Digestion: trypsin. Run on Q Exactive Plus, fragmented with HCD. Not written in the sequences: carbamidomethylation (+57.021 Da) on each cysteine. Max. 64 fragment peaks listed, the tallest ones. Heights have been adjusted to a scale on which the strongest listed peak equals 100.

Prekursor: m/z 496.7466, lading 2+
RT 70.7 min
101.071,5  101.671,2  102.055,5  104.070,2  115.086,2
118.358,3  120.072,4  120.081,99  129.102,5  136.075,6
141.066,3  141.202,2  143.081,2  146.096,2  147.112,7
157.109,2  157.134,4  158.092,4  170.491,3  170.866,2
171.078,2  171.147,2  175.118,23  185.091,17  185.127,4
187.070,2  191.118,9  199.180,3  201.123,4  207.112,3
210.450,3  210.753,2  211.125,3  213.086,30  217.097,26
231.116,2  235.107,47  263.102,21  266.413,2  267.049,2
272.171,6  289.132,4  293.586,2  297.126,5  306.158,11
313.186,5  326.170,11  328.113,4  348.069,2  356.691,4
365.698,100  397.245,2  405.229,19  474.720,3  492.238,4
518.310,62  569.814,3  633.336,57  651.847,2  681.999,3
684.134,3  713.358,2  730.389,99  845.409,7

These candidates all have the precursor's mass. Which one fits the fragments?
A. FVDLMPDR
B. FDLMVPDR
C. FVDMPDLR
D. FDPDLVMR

Candidate D. The matched b and y ions number 2 for A, 5 for B, 2 for C and 9 for D.

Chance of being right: 99%
Ion assignments: {"175.12": "y1", "306.16": "y2", "405.23": "y3", "518.31": "y4", "633.34": "y5", "730.39": "y6", "365.70": "y6++", "845.41": "y7", "263.10": "b2", "157.11": "y1-H2O", "158.09": "y1-NH3", "289.13": "y2-NH3", "713.36": "y6-NH3", "356.69": "y6-H2O++", "235.11": "a2", "185.09": "int. DP-CO", "213.09": "int. DP", "231.12": "int. VM", "326.17": "int. PDL", "328.11": "int. DPD", "120.08": "F immonium"}